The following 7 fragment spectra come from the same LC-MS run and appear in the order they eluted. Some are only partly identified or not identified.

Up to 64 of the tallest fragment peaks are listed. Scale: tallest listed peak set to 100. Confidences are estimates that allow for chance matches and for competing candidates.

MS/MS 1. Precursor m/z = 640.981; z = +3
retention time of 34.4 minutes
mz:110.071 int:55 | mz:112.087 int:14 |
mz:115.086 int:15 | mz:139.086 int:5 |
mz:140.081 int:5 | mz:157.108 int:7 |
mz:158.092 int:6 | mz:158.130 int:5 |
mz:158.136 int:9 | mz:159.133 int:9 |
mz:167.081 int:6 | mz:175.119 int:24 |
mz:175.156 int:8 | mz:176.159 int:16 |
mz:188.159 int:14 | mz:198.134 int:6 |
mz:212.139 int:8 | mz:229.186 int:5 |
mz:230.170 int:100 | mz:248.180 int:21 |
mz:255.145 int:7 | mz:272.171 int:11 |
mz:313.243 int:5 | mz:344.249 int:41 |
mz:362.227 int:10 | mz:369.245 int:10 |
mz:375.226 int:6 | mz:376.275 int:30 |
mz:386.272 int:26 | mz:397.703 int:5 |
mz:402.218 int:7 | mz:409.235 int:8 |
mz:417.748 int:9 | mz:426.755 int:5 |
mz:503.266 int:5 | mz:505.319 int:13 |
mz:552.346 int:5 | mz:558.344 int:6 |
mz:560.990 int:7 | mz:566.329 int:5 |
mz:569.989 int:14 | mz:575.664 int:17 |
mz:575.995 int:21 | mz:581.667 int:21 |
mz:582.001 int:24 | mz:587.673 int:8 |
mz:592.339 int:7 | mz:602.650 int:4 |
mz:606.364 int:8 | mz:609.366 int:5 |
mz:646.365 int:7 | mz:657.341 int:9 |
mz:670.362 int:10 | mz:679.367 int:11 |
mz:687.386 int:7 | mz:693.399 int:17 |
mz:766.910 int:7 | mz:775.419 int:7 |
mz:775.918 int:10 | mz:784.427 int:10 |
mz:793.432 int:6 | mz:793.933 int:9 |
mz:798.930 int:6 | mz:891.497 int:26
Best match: (tmt)-RPS(ph)GRS(ph)PTSTEK(tmt)
ID confidence: 40%
Competing matches: (tmt)-RPSGRS(ph)PT(ph)STEK(tmt) - 35%; (tmt)-RPS(ph)GRSPT(ph)STEK(tmt) - 15%
Protein's organism: Homo sapiens
What each peak is under the best match: 112.087 [imm(R-NH3)], 230.170 [tag ion], 376.275 [y1], 386.272 [b1], 505.319 [y2], 552.346 [b3-H3PO4], 606.364 [y3], 609.366 [b4-H3PO4], 693.399 [y4], 891.497 [y6]

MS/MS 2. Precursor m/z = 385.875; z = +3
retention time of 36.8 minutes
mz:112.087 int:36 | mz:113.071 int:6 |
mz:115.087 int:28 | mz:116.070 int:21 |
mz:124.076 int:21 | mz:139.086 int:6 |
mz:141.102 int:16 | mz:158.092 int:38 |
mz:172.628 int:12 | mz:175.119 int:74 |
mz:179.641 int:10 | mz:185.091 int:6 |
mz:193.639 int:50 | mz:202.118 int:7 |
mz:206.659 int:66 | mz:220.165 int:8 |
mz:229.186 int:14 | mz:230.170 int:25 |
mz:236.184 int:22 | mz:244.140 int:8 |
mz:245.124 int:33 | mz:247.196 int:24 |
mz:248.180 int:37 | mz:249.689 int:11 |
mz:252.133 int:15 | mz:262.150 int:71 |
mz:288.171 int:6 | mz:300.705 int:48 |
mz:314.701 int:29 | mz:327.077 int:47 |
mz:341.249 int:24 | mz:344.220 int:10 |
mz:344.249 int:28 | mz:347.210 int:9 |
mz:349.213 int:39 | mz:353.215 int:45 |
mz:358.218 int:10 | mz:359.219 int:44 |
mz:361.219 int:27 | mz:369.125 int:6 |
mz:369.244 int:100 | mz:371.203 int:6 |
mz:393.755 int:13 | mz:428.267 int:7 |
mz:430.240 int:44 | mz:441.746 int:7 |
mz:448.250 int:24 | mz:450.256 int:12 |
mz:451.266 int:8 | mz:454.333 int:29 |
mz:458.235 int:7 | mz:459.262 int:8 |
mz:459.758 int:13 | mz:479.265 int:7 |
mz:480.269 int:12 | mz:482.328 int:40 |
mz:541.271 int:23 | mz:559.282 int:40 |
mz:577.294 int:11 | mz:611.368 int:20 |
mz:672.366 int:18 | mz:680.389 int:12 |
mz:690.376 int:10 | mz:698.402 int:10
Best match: (tmt)-RLES(ph)VSR
ID confidence: 99%
PTMs: a TMT 6/10/11-plex tag on the N-terminus and phosphorylation on S4
Calculated monoisotopic mass: 1154.6012 Da
What each peak is: 112.087 [imm(R-NH3)], 158.092 [y1-NH3], 175.119 [y1], 193.639 [b1 2+], 230.170 [tag ion], 244.140 [y2-H2O], 245.124 [y2-NH3], 262.150 [y2], 314.701 [b3 2+], 349.213 [b4-H3PO4 2+], 353.215 [precursor-H3PO4 3+], 361.219 [y3], 430.240 [y4-H3PO4], 482.328 [b2-NH3], 559.282 [y5-H3PO4], 611.368 [b3-NH3], 672.366 [y6-H3PO4]

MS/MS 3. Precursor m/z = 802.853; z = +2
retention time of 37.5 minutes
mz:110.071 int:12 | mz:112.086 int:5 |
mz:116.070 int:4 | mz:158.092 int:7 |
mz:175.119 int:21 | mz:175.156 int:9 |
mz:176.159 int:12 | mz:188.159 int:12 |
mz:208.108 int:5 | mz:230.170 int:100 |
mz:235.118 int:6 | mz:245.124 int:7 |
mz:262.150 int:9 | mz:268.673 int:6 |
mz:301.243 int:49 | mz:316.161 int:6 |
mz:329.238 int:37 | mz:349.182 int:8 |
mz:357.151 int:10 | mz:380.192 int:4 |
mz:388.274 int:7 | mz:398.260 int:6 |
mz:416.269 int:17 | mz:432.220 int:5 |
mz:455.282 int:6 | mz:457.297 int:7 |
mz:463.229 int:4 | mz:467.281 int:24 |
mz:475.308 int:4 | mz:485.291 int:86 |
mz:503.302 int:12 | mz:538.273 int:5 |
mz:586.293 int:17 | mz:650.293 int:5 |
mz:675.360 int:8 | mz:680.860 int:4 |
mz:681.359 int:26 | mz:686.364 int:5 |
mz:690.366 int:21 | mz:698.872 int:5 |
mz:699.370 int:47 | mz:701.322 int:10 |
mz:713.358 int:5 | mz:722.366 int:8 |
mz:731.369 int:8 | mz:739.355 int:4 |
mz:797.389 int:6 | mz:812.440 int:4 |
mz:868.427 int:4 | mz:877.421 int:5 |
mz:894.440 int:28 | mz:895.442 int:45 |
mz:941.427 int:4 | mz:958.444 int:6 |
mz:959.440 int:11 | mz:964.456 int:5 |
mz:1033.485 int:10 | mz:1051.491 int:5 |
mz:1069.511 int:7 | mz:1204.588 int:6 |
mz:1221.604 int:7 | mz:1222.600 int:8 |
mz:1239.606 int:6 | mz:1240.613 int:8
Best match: (tmt)-VSS(ph)PPNAM(ox)M(ox)SSR
ID confidence: 65%
Competing matches: (tmt)-VSSPPNAM(ox)M(ox)S(ph)SR - 30%
Protein's organism: Homo sapiens
What each peak is under the best match: 112.086 [imm(R-NH3)], 158.092 [y1-NH3], 175.119 [y1], 230.170 [tag ion], 245.124 [y2-NH3], 262.150 [y2], 301.243 [a1], 329.238 [b1], 349.182 [y3], 380.192 [int. PPNA], 388.274 [a2], 398.260 [b2-H2O], 416.269 [b2], 432.220 [y4-CH4SO], 485.291 [b3-H3PO4], 650.293 [y6-CH4SO], 958.444 [y9-CH4SO]

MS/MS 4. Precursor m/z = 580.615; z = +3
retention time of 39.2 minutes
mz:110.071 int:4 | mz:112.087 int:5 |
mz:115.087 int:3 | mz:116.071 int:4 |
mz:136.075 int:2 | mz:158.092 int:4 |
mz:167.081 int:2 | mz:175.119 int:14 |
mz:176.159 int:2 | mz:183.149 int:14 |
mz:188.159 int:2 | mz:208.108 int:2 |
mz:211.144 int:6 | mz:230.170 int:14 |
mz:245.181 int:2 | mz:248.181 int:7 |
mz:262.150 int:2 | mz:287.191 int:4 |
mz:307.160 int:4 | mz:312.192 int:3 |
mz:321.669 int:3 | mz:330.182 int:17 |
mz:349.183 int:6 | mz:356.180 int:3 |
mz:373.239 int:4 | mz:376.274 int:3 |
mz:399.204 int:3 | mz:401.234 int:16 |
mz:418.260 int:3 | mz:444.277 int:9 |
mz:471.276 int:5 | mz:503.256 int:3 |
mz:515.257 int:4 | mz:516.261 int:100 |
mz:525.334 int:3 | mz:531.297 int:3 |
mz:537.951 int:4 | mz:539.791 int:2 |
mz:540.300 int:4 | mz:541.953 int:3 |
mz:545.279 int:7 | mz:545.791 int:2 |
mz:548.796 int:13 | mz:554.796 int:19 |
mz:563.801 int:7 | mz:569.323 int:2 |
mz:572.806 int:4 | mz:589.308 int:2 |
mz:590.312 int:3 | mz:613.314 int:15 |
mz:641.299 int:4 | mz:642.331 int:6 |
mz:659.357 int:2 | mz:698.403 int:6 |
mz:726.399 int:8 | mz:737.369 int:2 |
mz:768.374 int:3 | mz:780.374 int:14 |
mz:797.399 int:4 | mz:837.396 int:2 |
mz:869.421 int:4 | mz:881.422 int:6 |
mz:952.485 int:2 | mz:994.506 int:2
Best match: (tmt)-GNDPLTSS(ph)PGRSSR
ID confidence: 70%
Competing matches: (tmt)-GNDPLTS(ph)SPGRSSR - 15%; (tmt)-GNDPLT(ph)SSPGRSSR - 10%
Protein's organism: Homo sapiens
What each peak is under the best match: 112.087 [imm(R-NH3)], 158.092 [y1-NH3], 175.119 [y1], 183.149 [int. PL-CO], 211.144 [int. PL], 230.170 [tag ion], 262.150 [y2], 287.191 [b1], 312.192 [int. PLT], 321.669 [y6-NH3 2+], 330.182 [y6 2+], 349.183 [y3], 373.239 [a2], 401.234 [b2], 516.261 [b3], 545.279 [y5-NH3], 563.801 [y11-H3PO4 2+], 613.314 [b4], 642.331 [y6-NH3], 659.357 [y6], 698.403 [a5], 726.399 [b5]

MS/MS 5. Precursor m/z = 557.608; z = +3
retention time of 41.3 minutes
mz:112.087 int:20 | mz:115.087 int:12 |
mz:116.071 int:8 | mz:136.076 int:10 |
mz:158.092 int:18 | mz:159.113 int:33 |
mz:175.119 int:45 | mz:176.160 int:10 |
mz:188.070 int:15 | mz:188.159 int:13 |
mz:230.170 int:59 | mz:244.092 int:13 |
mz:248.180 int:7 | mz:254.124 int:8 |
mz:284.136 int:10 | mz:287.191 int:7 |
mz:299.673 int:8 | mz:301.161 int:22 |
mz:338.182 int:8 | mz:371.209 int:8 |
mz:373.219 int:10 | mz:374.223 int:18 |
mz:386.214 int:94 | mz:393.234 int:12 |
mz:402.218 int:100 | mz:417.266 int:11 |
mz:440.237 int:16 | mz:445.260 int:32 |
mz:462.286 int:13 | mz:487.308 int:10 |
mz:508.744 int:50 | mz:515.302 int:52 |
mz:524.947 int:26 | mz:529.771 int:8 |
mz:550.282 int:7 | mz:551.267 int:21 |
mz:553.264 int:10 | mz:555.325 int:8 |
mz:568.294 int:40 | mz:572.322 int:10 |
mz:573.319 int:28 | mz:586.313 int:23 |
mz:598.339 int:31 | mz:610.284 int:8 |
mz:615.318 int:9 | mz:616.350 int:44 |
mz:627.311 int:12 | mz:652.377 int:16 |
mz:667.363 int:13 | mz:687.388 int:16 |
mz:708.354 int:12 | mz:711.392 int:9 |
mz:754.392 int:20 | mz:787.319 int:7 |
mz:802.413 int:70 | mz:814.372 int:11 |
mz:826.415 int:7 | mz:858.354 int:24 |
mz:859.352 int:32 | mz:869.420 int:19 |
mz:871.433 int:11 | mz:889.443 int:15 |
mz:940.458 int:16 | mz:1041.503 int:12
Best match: (tmt)-GDLTADSVQRGS(ph)R
ID confidence: 98%
PTMs: a TMT 6/10/11-plex tag on the N-terminus and phosphorylation on S12
Calculated monoisotopic mass: 1669.7988 Da
Protein's organism: Homo sapiens
What each peak is: 112.087 [imm(R-NH3)], 158.092 [y1-NH3], 175.119 [y1], 230.170 [tag ion], 287.191 [b1], 301.161 [y3-H3PO4], 374.223 [a2], 386.214 [y7-H3PO4 2+], 402.218 [b2], 487.308 [a3], 515.302 [b3], 524.947 [precursor-H3PO4 3+], 529.771 [y10-H3PO4 2+], 586.313 [y11-H3PO4 2+], 598.339 [b4-H2O], 616.350 [b4], 687.388 [b5], 802.413 [b6], 871.433 [b7-H2O], 889.443 [b7]

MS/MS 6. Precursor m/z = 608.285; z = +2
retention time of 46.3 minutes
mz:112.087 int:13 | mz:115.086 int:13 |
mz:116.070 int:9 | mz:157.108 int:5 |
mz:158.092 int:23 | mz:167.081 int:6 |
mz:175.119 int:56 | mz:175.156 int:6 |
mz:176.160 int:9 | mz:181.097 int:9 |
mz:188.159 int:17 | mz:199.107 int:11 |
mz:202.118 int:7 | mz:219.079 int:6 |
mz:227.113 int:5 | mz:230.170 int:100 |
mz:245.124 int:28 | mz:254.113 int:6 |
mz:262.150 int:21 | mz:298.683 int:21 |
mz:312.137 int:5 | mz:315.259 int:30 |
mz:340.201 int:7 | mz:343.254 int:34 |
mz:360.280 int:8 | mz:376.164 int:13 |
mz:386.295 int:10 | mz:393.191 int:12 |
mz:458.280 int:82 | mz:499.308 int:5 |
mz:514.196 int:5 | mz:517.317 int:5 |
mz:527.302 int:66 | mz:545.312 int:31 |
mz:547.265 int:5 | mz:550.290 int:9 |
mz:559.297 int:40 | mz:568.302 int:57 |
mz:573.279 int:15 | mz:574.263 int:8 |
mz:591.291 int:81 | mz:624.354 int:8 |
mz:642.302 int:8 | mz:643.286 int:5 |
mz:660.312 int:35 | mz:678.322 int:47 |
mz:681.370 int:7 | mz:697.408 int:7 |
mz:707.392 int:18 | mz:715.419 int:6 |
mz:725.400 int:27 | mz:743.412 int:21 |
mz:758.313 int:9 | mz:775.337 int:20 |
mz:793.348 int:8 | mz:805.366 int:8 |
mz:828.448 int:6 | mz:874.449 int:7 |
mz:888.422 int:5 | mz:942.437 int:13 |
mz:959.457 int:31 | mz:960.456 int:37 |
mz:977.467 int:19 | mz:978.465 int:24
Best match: (tmt)-LDS(ph)PTMSR
ID confidence: 99%
PTMs: a TMT 6/10/11-plex tag on the N-terminus and phosphorylation on S3
Calculated monoisotopic mass: 1214.5569 Da
Protein's organism: Homo sapiens
What each peak is: 112.087 [imm(R-NH3)], 157.108 [y1-H2O], 158.092 [y1-NH3], 175.119 [y1], 181.097 [int. PT-H2O], 199.107 [int. PT], 219.079 [int. MS], 230.170 [tag ion], 245.124 [y2-NH3], 262.150 [y2], 315.259 [a1], 343.254 [b1], 376.164 [y3-NH3], 393.191 [y3], 458.280 [b2], 527.302 [b3-H3PO4], 559.297 [precursor-H3PO4 2+], 573.279 [y5-H2O], 574.263 [y5-NH3], 591.291 [y5], 624.354 [b4-H3PO4], 660.312 [y6-H3PO4], 725.400 [b5-H3PO4], 775.337 [y7-H3PO4], 805.366 [b5-H2O]

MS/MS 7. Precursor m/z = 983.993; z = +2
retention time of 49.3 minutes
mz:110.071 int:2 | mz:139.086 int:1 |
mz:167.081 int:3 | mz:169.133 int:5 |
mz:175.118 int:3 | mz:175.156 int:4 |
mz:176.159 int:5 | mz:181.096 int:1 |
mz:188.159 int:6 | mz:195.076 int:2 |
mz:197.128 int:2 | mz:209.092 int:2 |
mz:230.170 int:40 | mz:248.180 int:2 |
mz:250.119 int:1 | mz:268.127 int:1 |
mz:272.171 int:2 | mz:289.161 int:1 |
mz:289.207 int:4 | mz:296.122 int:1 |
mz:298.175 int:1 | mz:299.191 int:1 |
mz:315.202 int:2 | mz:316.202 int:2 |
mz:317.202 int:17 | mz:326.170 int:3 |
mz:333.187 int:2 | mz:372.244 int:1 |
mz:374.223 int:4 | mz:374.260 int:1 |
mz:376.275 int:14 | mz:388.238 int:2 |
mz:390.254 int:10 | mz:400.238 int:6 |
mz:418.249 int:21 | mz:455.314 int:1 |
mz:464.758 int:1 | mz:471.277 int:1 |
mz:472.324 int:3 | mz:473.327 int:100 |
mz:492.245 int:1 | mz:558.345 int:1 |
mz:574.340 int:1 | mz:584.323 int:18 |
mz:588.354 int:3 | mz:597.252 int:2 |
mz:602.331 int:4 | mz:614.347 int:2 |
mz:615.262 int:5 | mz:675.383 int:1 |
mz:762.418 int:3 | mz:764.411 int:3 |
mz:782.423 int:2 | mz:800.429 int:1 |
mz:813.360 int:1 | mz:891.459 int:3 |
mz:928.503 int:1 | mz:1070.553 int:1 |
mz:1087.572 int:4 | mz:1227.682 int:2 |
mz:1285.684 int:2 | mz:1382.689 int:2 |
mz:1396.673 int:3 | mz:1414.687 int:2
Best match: (tmt)-STPS(ph)PTPVESSDPK(tmt)
ID confidence: 75%
Competing matches: (tmt)-STPSPT(ph)PVESSDPK(tmt) - 20%
Protein's organism: Homo sapiens
What each peak is under the best match: 169.133 [int. PV-CO], 197.128 [int. PV], 230.170 [tag ion], 289.207 [a1], 298.175 [int. TPV], 317.202 [b1], 326.170 [int. PVE], 376.275 [y1], 390.254 [a2], 400.238 [b2-H2O], 418.249 [b2], 455.314 [y2-H2O], 473.327 [y2], 584.323 [b4-H3PO4], 588.354 [y3], 615.262 [int. PVESSD], 675.383 [y4], 762.418 [y5], 782.423 [b6-H3PO4], 891.459 [y6], 1070.553 [y8-NH3], 1087.572 [y8], 1285.684 [y10], 1396.673 [b12-H3PO4]

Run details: The sample comes from Homo sapiens. Sample conditions: strain: KKU-100; material: biliary tract cancer cells; extract: IMAC phosphopeptide enrichment. The peptides come from proteins digested with trypsin. The spectra were recorded on Q Exactive.